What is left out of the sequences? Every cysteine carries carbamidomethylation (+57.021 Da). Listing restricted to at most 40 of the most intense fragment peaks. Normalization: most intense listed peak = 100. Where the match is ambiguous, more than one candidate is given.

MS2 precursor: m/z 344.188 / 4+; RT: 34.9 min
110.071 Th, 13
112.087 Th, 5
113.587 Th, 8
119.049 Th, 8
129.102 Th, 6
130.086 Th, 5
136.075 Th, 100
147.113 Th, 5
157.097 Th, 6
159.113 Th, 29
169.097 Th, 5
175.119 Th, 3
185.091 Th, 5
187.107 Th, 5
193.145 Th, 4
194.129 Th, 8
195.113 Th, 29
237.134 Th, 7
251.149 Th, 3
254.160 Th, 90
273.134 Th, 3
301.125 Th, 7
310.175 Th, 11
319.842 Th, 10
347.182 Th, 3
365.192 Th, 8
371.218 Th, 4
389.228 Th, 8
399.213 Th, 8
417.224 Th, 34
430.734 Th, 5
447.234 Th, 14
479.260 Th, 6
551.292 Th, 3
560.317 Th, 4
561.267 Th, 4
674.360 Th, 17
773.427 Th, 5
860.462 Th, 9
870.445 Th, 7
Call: RPYPSVNIHYK
Estimated probability: 0.99
Mods: none
Formula: C64H96N18O16
Explained intensity: 82%
Backbone bonds with an ion: 9 of 10
Protein match: C-Jun-amino-terminal kinase-interacting protein 3 (MAPK8IP3, Q9UPT6)
Position in protein: 591-601
Observed mass: 1372.723 Da
Marked peaks:
  136.075 Y immonium
  254.160 b2
  417.224 b3
  159.113 int SV-CO
  674.360 y5
  447.234 y3
  110.071 H immonium
  310.175 y2
  319.842 y8³⁺
  860.462 y7
  399.213 b3-H2O
  389.228 a3
  365.192 int NIH
  237.134 b2-NH3
  157.097 int PS-CO
  129.102 y1-H2O
  479.260 y8²⁺
  147.113 y1
  112.087 R-NH3 immonium
  185.091 int PS
  169.097 int SV-H2O
  187.107 int SV
  773.427 y6
  430.734 y7²⁺
  130.086 y1-NH3
  560.317 y4
  251.149 int IH

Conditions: The sample originates from Homo sapiens. The protein sample was treated with trypsin for digestion. Peptides were fragmented with HCD.